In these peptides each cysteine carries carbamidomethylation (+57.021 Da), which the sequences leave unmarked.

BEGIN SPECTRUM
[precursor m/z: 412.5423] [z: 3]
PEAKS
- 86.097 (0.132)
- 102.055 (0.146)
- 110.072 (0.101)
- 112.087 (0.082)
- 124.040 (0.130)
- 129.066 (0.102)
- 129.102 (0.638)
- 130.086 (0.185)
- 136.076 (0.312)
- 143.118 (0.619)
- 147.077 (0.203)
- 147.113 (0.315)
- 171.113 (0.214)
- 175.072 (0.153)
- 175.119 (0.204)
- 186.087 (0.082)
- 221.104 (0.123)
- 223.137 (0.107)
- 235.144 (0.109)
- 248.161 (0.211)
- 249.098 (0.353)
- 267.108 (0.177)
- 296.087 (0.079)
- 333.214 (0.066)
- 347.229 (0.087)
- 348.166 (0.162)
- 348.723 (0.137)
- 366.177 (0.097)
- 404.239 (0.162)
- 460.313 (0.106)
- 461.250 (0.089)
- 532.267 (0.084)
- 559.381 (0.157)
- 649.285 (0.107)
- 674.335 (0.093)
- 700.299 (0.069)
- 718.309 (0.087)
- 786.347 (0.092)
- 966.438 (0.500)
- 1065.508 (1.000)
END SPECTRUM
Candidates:
1. AVVYENDNRR (99%)
Mods: none | Bond coverage: 5 of 9 | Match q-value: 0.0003 | Measured neutral mass: 1234.605 Da
Fragment matches: 102.055 is immonium E, 112.087 is immonium R-NH3, 136.076 is immonium Y, 143.118 is a2, 171.113 is b2, 175.119 is y1, 223.137 is y3 2+, 674.335 is y5, 786.347 is y6-NH3, 966.438 is y7, 1065.508 is y8

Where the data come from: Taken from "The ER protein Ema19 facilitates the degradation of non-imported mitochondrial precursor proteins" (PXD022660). Species in the dataset: Chlamydomonas reinhardtii and Saccharomyces cerevisiae. Recorded for this sample: material: cell lysate; medium: full medium with 2% glucose; extract: GFP-Trap co-immunoprecipitation, on-bead tryptic digest. Protein digestion was performed with trypsin. Instrument = Q Exactive HF. Multiply charged fragments may be listed at their singly charged m/z, since the data were charge-deconvoluted.